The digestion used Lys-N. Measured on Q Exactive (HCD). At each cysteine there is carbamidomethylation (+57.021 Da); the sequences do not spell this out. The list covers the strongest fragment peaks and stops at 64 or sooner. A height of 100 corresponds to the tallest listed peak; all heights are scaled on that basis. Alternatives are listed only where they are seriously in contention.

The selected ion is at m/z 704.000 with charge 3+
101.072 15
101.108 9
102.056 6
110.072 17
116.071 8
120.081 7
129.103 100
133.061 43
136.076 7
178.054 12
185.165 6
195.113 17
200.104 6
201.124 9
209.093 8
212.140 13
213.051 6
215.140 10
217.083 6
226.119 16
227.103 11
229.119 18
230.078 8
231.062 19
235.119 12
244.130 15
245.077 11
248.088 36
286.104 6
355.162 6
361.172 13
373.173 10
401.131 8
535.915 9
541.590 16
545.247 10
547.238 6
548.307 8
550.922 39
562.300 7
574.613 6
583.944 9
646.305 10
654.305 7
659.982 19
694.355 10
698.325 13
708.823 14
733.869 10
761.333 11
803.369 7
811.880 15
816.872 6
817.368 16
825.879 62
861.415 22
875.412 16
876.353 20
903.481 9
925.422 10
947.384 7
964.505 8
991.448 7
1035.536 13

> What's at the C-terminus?
Asparagine (N).

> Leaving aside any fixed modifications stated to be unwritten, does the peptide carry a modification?
No, there is none to report.

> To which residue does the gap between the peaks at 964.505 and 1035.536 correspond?
The gap equals 71.031 and corresponds to alanine (A), which has a residue mass of 71.037.

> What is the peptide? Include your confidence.
KDESSVDDAQANRPHVLDN
Assignment confidence: 0.99

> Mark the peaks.
101.072	imm. Q
101.108	a_1
102.056	imm. E
110.072	imm. H
133.061	y_1
200.104	internal-AQ
201.124	internal-LD-CO
217.083	internal-ES
226.119	b_2-H2O
227.103	b_2-NH3
229.119	internal-LD
230.078	y_2-H2O
231.062	y_2-NH3
235.119	internal-PH
244.130	b_2
245.077	internal-DE
248.088	y_2
355.162	b_3-H2O
361.172	y_3
373.173	b_3
547.238	b_5
562.300	internal-PHVLD
646.305	b_6
694.355	y_6
698.325	p-NH3+++
708.823	b_13++
761.333	b_7
816.872	b_15-H2O++
817.368	b_15-NH3++
825.879	b_15++
875.412	b_16++
876.353	b_8
925.422	y_17-NH3++
964.505	y_8
991.448	y_18++
1035.536	y_9

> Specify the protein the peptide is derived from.
Heterogeneous nuclear ribonucleoprotein A1 (A0A1I8J503), residues 66 to 84; number of other genes with the same peptide: 8.